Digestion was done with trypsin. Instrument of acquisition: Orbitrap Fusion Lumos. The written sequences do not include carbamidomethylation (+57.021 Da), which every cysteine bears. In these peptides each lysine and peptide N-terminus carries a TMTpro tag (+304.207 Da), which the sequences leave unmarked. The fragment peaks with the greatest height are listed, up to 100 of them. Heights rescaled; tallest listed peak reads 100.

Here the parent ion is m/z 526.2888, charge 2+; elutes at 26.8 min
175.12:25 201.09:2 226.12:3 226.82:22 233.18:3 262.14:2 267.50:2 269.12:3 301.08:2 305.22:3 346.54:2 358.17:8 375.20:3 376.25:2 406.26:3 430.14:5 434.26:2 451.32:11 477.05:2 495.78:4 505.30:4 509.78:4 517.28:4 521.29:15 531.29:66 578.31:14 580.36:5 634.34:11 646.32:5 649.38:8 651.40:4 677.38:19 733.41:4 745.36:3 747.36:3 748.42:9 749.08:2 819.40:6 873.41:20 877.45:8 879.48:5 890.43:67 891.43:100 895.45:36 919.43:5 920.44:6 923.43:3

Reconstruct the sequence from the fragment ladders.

The 2+ precursor at m/z 526.2888 corresponds to a neutral mass of 1050.563 Da.

The y series is read from the C-terminus and starts from water plus a proton (19.018):
y1 175.12: +156.10 = R
y3 375.20: +200.08 = a gap that fits A + E (order open)
y 531.29: +156.09 = a gap that fits R, or G + V (order open)
y 646.32: +115.03 = possibly D
The whole peptide (MH+) lies 405.25 above the last y ion, matching T with the terminal +304.21

b-ion series, N-terminus onward, starting at 1.007 (a proton):
b1 406.26: +405.25 = T with the terminal +304.21
b2 521.29: +115.03 = possibly D
b3 578.31: +57.02 = G
b4 677.38: +99.07 = V
b5 748.42: +71.04 = A
b6 877.45: +129.03 = E
From the end of the b ladder to the whole peptide (MH+, less water): 156.11 = R

That gives T<115.03>GVAER; these steps do not settle the rest.

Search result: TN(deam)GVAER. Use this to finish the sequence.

- N(deam): calculated 115.027, observed 115.03
The whole peptide comes to 1050.563 Da, against 1050.563 measured.

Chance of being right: 99%
Annotated peaks: 175.12 -> y1, 305.22 -> intact tag, 358.17 -> y3-17, 375.20 -> y3, 406.26 -> b1, 517.28 -> p-18(2+), 521.29 -> b2, 531.29 -> y5, 578.31 -> b3, 646.32 -> y6, 649.38 -> a4, 677.38 -> b4, 748.42 -> b5, 877.45 -> b6